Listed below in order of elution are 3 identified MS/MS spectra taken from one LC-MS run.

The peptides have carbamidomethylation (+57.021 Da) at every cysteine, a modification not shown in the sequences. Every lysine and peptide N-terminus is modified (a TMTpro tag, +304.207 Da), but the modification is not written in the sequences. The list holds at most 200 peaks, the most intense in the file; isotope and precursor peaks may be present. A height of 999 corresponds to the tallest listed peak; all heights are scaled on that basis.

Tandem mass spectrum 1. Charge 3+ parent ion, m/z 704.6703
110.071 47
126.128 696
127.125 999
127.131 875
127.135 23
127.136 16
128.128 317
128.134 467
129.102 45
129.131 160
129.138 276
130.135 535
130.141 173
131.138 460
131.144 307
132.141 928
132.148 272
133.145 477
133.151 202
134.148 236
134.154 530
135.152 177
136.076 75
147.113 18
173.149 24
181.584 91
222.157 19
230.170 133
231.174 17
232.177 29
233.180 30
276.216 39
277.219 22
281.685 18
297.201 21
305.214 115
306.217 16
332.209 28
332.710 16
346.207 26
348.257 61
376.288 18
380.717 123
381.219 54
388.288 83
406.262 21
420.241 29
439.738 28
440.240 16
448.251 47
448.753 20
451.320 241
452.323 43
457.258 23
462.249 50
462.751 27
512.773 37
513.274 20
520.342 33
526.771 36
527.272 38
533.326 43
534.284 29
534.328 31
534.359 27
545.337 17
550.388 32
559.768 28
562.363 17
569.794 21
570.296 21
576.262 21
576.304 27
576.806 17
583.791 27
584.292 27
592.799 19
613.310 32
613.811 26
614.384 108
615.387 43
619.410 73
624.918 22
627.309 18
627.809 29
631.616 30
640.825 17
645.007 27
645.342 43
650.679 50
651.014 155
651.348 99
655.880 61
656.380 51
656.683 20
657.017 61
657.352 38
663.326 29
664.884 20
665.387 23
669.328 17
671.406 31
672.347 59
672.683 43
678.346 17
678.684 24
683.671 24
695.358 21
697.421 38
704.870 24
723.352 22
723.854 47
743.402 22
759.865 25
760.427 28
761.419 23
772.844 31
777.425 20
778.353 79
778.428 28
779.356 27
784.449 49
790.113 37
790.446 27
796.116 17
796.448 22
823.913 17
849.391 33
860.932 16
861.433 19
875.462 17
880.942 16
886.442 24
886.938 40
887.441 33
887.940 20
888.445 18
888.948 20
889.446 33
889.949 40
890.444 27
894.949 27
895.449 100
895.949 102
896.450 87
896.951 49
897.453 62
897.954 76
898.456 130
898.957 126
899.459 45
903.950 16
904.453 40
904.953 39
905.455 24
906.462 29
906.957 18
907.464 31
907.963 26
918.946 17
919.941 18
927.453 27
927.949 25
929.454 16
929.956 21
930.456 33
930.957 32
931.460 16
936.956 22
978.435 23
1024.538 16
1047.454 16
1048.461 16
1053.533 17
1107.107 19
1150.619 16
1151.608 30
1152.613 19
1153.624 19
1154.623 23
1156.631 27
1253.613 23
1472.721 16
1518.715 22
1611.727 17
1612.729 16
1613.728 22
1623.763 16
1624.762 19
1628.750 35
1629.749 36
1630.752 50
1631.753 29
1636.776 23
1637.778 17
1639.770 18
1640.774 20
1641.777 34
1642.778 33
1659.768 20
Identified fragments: reporter at 126.128 | reporter at 127.125 | reporter at 127.131 | reporter at 127.135 | reporter at 127.136 | reporter at 128.128 | reporter at 128.134 | reporter at 129.131 | reporter at 129.138 | reporter at 130.135 | reporter at 130.141 | reporter at 131.138 | reporter at 131.144 | reporter at 132.141 | reporter at 132.148 | reporter at 133.145 | reporter at 133.151 | reporter at 134.148 | reporter at 134.154 | reporter at 135.152 | Imm-Y at 136.076 | b2²⁺ at 281.685 | tag ion at 305.214 | tag ion iso1 at 306.217 | b3²⁺ at 346.207 | b4-H3PO4²⁺ at 380.717 | b4-H3PO4²⁺ iso1 at 381.219 | b1 at 406.262 | y1 at 451.320 | y1 iso1 at 452.323 | b5-H3PO4²⁺ at 462.249 | b5-H3PO4²⁺ iso1 at 462.751 | b6-H3PO4²⁺ at 526.771 | b6-H3PO4²⁺ iso1 at 527.272 | b2-NH3 at 545.337 | b2 at 562.363 | b7-H3PO4²⁺ at 583.791 | b7-H3PO4²⁺ iso1 at 584.292 | y2 at 614.384 | y2 iso1 at 615.387 | b8-H3PO4²⁺ at 627.309 | y7²⁺ at 627.809 | y3-CH4SO at 697.421 | b4-H3PO4 at 760.427 | y3 at 761.419 | y4-CH4SO at 784.449 | b8-H3PO4 at 1253.613
Best hit: TRES[Phospho]YENSM[Oxidation]YK - 99%

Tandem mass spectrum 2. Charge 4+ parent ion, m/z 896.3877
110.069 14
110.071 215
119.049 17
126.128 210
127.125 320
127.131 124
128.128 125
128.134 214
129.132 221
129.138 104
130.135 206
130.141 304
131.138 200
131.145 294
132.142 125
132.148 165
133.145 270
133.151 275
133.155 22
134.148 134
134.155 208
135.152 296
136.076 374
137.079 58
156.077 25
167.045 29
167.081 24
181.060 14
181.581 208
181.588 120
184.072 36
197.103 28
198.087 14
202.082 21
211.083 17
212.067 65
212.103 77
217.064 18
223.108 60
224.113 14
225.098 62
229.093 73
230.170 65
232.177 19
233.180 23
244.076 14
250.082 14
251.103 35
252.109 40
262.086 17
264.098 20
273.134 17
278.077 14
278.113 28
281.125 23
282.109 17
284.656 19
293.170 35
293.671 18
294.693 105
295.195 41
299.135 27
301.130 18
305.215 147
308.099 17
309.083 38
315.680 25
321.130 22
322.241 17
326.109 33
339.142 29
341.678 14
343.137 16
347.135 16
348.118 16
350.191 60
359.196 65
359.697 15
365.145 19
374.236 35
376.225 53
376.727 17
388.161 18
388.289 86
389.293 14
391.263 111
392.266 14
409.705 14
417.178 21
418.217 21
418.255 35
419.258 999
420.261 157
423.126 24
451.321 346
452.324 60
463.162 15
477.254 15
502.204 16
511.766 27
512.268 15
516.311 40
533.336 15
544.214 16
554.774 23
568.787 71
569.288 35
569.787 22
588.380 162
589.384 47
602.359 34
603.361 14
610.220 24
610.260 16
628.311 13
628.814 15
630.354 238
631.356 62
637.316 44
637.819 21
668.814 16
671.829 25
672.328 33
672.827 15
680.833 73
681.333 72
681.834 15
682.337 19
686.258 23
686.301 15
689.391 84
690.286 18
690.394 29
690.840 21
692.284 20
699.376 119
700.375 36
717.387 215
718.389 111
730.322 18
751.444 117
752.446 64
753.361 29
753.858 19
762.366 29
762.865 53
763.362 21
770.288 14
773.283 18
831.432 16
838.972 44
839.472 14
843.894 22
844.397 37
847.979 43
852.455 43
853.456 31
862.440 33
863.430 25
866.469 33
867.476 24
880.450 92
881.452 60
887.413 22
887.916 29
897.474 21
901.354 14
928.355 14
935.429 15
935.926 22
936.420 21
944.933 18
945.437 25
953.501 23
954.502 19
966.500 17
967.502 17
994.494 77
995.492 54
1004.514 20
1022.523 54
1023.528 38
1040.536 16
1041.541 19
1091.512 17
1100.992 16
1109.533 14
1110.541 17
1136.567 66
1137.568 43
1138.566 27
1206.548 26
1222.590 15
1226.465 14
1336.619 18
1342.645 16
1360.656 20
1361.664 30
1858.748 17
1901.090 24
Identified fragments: Imm-H at 110.071 | reporter at 126.128 | reporter at 127.125 | reporter at 127.131 | reporter at 128.128 | reporter at 128.134 | reporter at 129.132 | reporter at 129.138 | reporter at 130.135 | reporter at 130.141 | reporter at 131.138 | reporter at 131.145 | reporter at 132.142 | reporter at 132.148 | reporter at 133.145 | reporter at 133.151 | reporter at 133.155 | reporter at 134.148 | reporter at 134.155 | reporter at 135.152 | Imm-Y at 136.076 | Imm-Y iso1 at 137.079 | internal NS-H2O at 184.072 | internal SH-CO at 197.103 | internal NS at 202.082 | internal PN at 212.103 | internal SY-CO at 223.108 | internal HN-CO at 224.113 | internal SH at 225.098 | internal NN at 229.093 | internal SY at 251.103 | internal HN at 252.109 | internal NM[Oxidation] at 262.086 | internal YH-CO at 273.134 | internal YN at 278.113 | internal PNS-H2O at 281.125 | y2²⁺ at 294.693 | y2²⁺ iso1 at 295.195 | internal PNS at 299.135 | internal YH at 301.130 | tag ion at 305.215 | internal SHN-H2O at 321.130 | internal SHN at 339.142 | internal NNN at 343.137 | internal NSY-H2O at 347.135 | internal NSY at 365.145 | y3²⁺ at 376.225 | y3²⁺ iso1 at 376.727 | internal YSH at 388.161 | a1 at 391.263 | a1 iso1 at 392.266 | b1 at 419.258 | b1 iso1 at 420.261 | y1 at 451.321 | y1 iso1 at 452.324 | internal NM[Oxidation]NS at 463.162 | y5²⁺ at 477.254 | internal YSHN at 502.204 | y6-H3PO4²⁺ at 511.766 | y6-H3PO4²⁺ iso1 at 512.268 | b2 at 516.311 | y7-H3PO4²⁺ at 568.787 | y7-H3PO4²⁺ iso1 at 569.288 | y7-H3PO4²⁺ iso2 at 569.787 | y2 at 588.380 | y2 iso1 at 589.384 | a3 at 602.359 | a3 iso1 at 603.361 | b3 at 630.354 | b3 iso1 at 631.356 | y8-H3PO4²⁺ at 637.316 | y8-H3PO4²⁺ iso1 at 637.819 | y9-H3PO4²⁺ at 680.833 | y9-H3PO4²⁺ iso1 at 681.333 | y9-H3PO4²⁺ iso2 at 681.834 | y9-H3PO4²⁺ iso3 at 682.337 | y8²⁺ at 686.301 | a4 at 689.391 | internal PNSYNN at 690.286 | a4 iso1 at 690.394 | b4-H2O at 699.376 | b4-H2O iso1 at 700.375 | b4 at 717.387 | b4 iso1 at 718.389 | y3 at 751.444 | y3 iso1 at 752.446 | y10-H3PO4²⁺ at 762.366 | y11-H3PO4²⁺ at 843.894 | y11-H3PO4²⁺ iso1 at 844.397 | a5 at 852.455 | a5 iso1 at 853.456 | b5-H2O at 862.440 | b5-NH3 at 863.430 | y4 at 866.469 | y4 iso1 at 867.476 | b5 at 880.450 | b5 iso1 at 881.452 | y12-H3PO4²⁺ at 887.413 | y12-H3PO4²⁺ iso1 at 887.916 | y5 at 953.501 | y5 iso1 at 954.502 | a6 at 966.500 | a6 iso1 at 967.502 | b6 at 994.494 | b6 iso1 at 995.492 | y6-H3PO4 at 1022.523 | y6-H3PO4 iso1 at 1023.528 | b7-NH3 at 1091.512 | y7-H3PO4 at 1136.567 | y7-H3PO4 iso1 at 1137.568 | y7-H3PO4 iso2 at 1138.566 | b8 at 1222.590 | b9 at 1336.619 | y9-H3PO4 at 1360.656 | y9-H3PO4 iso1 at 1361.664
Best hit: NPNSYNNNNNM[Oxidation]NSYYSHNS[Phospho]SDYHK - 95%

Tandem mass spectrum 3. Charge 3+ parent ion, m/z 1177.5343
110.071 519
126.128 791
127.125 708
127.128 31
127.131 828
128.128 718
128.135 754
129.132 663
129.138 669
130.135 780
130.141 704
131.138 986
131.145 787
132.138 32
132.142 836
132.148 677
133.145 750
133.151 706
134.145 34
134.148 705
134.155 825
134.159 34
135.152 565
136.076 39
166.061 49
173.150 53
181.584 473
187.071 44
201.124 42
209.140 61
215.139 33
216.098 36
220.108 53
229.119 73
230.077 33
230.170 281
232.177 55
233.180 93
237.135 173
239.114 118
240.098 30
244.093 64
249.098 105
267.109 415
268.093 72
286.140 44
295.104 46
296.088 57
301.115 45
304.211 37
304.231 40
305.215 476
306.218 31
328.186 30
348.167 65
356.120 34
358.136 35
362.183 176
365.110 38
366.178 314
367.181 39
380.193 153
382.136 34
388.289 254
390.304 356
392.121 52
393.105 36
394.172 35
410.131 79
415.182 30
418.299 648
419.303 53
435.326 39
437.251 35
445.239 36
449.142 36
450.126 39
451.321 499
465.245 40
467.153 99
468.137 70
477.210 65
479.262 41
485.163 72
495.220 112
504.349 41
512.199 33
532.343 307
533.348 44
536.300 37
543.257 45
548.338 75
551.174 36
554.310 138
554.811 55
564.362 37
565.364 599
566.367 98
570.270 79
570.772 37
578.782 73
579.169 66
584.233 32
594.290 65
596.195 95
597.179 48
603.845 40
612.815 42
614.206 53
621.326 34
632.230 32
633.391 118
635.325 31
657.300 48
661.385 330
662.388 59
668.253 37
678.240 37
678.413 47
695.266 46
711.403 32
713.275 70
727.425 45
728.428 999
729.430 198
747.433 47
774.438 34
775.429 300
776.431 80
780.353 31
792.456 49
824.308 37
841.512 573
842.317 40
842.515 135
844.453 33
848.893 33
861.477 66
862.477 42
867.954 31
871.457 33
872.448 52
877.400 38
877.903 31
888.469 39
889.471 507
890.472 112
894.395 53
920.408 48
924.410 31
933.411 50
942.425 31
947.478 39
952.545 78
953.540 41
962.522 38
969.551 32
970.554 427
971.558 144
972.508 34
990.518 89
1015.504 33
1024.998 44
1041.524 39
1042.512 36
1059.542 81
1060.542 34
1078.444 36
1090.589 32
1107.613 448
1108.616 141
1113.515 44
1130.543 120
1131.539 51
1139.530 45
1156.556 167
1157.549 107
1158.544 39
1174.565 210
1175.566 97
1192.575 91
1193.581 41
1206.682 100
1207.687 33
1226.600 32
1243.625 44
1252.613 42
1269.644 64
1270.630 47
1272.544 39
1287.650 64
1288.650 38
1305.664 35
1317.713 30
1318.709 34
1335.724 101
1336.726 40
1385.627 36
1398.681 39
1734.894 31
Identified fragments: Imm-H at 110.071 | reporter at 126.128 | reporter at 127.125 | reporter at 127.128 | reporter at 127.131 | reporter at 128.128 | reporter at 128.135 | reporter at 129.132 | reporter at 129.138 | reporter at 130.135 | reporter at 130.141 | reporter at 131.138 | reporter at 131.145 | reporter at 132.138 | reporter at 132.142 | reporter at 132.148 | reporter at 133.145 | reporter at 133.151 | reporter at 134.145 | reporter at 134.148 | reporter at 134.155 | reporter at 134.159 | reporter at 135.152 | Imm-Y at 136.076 | internal GE at 187.071 | internal DI-CO at 201.124 | internal VH-CO at 209.140 | internal NT at 216.098 | internal DI at 229.119 | internal DN at 230.077 | internal VH at 237.135 | internal HE-CO at 239.114 | internal NE at 244.093 | internal HE-H2O at 249.098 | internal HE at 267.109 | internal GEV at 286.140 | internal NGE at 301.115 | tag ion at 305.215 | tag ion iso1 at 306.218 | internal VEV at 328.186 | internal EVH-H2O at 348.167 | internal NEN at 358.136 | internal HEI-H2O at 362.183 | internal EVH at 366.178 | internal EVH iso1 at 367.181 | internal HEI at 380.193 | a1 at 390.304 | internal IES[Phospho]-H2O at 392.121 | internal IES[Phospho] at 410.131 | internal GEVE at 415.182 | b1 at 418.299 | b1 iso1 at 419.303 | y1 at 451.321 | internal VEVH at 465.245 | internal VHEI at 479.262 | internal EVHE at 495.220 | a2 at 504.349 | b2 at 532.343 | b2 iso1 at 533.348 | internal HEIY at 543.257 | y2-NH3 at 548.338 | y6²⁺ at 554.310 | y6²⁺ iso1 at 554.811 | y2 at 565.364 | y2 iso1 at 566.367 | y7²⁺ at 603.845 | a3 at 633.391 | b3 at 661.385 | b3 iso1 at 662.388 | y3-NH3 at 711.403 | y3 at 728.428 | y3 iso1 at 729.430 | a4 at 747.433 | b4 at 775.429 | b4 iso1 at 776.431 | y4 at 841.512 | y4 iso1 at 842.515 | a5 at 861.477 | a5 iso1 at 862.477 | y12²⁺ at 867.954 | b5-H2O at 871.457 | b5-NH3 at 872.448 | b5 at 889.471 | b5 iso1 at 890.472 | y5-H2O at 952.545 | y5-H2O iso1 at 953.540 | a6 at 962.522 | y5 at 970.554 | y5 iso1 at 971.558 | b6-H2O at 972.508 | b6 at 990.518 | b7-H3PO4 at 1059.542 | b7-H3PO4 iso1 at 1060.542 | y6-NH3 at 1090.589 | y6 at 1107.613 | y6 iso1 at 1108.616 | b8-H3PO4 at 1174.565 | b8-H3PO4 iso1 at 1175.566 | y7 at 1206.682 | y7 iso1 at 1207.687 | b8 at 1272.544 | b9-H3PO4 at 1287.650 | b9-H3PO4 iso1 at 1288.650 | y8-H2O at 1317.713 | y8-NH3 at 1318.709 | y8 at 1335.724 | y8 iso1 at 1336.726 | b9 at 1385.627 | y12 at 1734.894
Best hit: INENNTS[Phospho]DIES[Phospho]DNGEVEVHEIYNK - 98%

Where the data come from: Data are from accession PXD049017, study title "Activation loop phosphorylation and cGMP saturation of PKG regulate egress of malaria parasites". The specimen is from Plasmodium falciparum 3D7. Saponin-lysed schizonts, urea extraction, LysC/trypsin digestion, TMTpro 18-plex labelling, SMOAC (TiO2 and Fe-NTA) phosphopeptide enrichment, high-pH reversed-phase fractionation; nanoLC on 50 cm EASY-Spray column, Orbitrap DDA with HCD MS2 and SPS MS3. Sample conditions: strain: 3D7; material: schizonts; treatment: compound 2 for 2 h then washout for 15 min; extract: phosphopeptides (SMOAC TiO2 and Fe-NTA), high pH reversed-phase fraction; tmt mix: PKG-GFP control, pkg T695A and pkg T695E lines (rapamycin treated), 3 biological x 2 technical replicates; fraction: 4. Protease used: trypsin. Instrument used: Orbitrap Eclipse. Fragmentation used: HCD.